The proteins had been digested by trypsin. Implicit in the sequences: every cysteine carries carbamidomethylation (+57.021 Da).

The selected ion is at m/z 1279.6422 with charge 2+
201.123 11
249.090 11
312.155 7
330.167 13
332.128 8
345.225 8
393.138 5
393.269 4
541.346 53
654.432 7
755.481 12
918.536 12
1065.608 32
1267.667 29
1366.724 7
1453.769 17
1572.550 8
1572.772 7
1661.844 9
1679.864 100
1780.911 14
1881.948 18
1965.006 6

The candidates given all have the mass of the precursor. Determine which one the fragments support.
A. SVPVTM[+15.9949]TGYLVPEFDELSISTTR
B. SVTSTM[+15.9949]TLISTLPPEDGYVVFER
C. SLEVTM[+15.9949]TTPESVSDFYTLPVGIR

C, i.e. SLEVTM[+15.9949]TTPESVSDFYTLPVGIR.

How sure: near certain
Fragment annotation: 345.225: y3 | 541.346: y5 | 654.432: y6 | 755.481: y7 | 918.536: y8 | 1065.608: y9 | 1267.667: y11 | 1366.724: y12 | 1453.769: y13 | 1679.864: y15 | 1780.911: y16 | 1881.948: y17 | 201.123: b2 | 330.167: b3 | 1661.844: y15-H2O | 1965.006: y18-CH4SO | 312.155: b3-H2O | 249.090: int TM[+15.9949]